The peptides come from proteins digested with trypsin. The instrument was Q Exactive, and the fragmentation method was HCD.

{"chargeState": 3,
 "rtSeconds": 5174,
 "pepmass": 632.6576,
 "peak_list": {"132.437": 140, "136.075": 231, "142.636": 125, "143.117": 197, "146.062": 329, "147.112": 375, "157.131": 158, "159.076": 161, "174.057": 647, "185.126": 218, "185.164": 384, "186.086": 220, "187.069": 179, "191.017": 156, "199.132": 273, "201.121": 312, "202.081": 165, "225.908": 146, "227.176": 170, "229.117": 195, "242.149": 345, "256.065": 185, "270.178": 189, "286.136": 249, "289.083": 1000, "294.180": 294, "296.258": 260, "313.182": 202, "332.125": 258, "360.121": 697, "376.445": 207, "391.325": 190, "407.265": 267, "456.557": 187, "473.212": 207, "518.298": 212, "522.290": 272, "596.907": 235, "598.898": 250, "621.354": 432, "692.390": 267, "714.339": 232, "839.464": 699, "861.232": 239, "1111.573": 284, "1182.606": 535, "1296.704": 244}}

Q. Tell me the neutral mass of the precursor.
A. 1894.951 Da. Working: subtract the proton mass 1.00728 from the m/z, then multiply by 3.

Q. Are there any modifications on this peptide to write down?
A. Yes. Modification list: acetylation on the N-terminus.

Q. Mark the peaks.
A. 147.112: y1 +K; 294.180: y2 +F; 407.265: y3 +L; 522.290: y4 +D; 621.354: y5 +V; 692.390: y6 +A; 839.464: y7 +F; 1111.573: y10 +NSA; 1182.606: y11 +A; 174.057: b1 +[+42.0106]-M; 289.083: b2 +D; 360.121: b3 +A; 473.212: b4 +L; 714.339: b6 +QL; 146.062: a1; 332.125: a3; 157.131: AL-CO internal; 159.076: SA internal; 185.126: AL internal; 186.086: AN internal; 187.069: DA internal; 201.121: DL-CO internal; 202.081: NS internal; 229.117: DL internal; 242.149: LQ internal; 286.136: AVD internal

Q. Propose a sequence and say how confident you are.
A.
  [+42.0106]-MDALQLANSAFAVDLFK (99%)